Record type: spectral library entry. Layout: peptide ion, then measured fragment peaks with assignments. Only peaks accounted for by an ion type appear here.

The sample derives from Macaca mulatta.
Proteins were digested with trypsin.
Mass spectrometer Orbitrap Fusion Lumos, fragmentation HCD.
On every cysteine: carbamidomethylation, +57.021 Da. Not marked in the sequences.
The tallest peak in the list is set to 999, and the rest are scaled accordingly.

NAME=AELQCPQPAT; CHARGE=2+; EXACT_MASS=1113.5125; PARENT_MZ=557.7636
Peak	peak_mz	RA	Annotation
1	120.065	208	y1
2	141.102	266	int PA-CO
3	169.097	494	int PA
4	173.092	333	a2
5	201.087	506	b2
6	226.119	494	int PQ
7	242.150	347	int LQ
8	270.146	403	y3-H2O
9	288.155	999	y3
10	314.171	174	b3
11	386.150	528	int QCP
12	394.209	156	int PQPA
13	402.180	102	int LQC
14	442.231	199	b4
15	513.271	109	y5
16	602.261	509	b5
17	655.287	125	y6-H2O
18	673.300	151	y6
19	699.312	97	b6
20	810.349	127	b7-NH3
21	827.374	547	b7
ID confidence: very high, 99%

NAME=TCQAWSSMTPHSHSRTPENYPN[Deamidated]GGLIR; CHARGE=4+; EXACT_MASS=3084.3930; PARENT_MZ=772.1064
Peak	peak_mz	RA	Annotation
1	159.092	308	imm(W)
2	175.119	208	y1
3	200.103	159	int QA
4	234.091	232	a2
5	262.086	819	b2
6	289.098	199	int CQ
7	390.146	291	b3
8	461.183	287	b4
9	515.331	806	y5
10	678.340	201	y18+++
11	727.409	492	y7
12	744.380	260	y13++
13	784.713	233	y21+++
14	813.722	362	y22+++
15	814.056	648	y22+++ 13C
16	875.747	409	y23+++
17	899.428	328	y24+++
18	899.945	252	y16++
19	968.471	222	y17++
20	1017.001	999	y18++
21	1067.530	201	y19++
22	1133.545	290	y10
23	1176.566	201	y21++
24	1220.079	469	y22++
25	1230.610	158	y11
ID confidence: very high, 98%